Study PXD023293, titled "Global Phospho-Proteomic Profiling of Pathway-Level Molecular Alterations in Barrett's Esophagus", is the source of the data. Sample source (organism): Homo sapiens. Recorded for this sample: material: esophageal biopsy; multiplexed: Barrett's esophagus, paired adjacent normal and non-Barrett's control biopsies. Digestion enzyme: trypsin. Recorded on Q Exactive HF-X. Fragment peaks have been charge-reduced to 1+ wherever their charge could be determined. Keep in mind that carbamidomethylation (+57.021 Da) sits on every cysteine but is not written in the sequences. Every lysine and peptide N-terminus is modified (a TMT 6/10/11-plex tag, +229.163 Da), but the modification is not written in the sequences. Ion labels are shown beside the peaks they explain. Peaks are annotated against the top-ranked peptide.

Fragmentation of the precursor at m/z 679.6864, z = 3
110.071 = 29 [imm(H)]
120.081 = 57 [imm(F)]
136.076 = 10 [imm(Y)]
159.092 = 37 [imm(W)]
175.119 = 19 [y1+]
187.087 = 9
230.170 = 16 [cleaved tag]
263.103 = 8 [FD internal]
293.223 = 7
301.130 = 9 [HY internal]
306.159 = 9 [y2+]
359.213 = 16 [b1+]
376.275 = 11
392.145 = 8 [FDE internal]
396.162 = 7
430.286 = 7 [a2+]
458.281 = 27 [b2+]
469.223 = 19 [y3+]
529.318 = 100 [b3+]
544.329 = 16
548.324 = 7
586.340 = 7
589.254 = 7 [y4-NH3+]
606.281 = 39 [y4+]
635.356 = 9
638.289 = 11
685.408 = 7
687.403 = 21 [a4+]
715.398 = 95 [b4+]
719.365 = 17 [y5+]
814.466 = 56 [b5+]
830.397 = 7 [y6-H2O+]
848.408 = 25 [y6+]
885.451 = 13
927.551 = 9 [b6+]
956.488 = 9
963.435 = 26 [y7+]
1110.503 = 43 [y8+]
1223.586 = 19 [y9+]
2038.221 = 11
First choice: EVAWVIFDEIHYMR [confident, 99%]
Modified residues: only the fixed ones | Molecular formula: C93[13C]4H142N21[15N]O24S | Monoisotopic mass: 2036.0393 Da | Explained intensity: 85% | Source protein: Exosome RNA helicase MTR4 (MTREX, P42285) | Protein's organism: Homo sapiens | Neutral mass: 2036.037 Da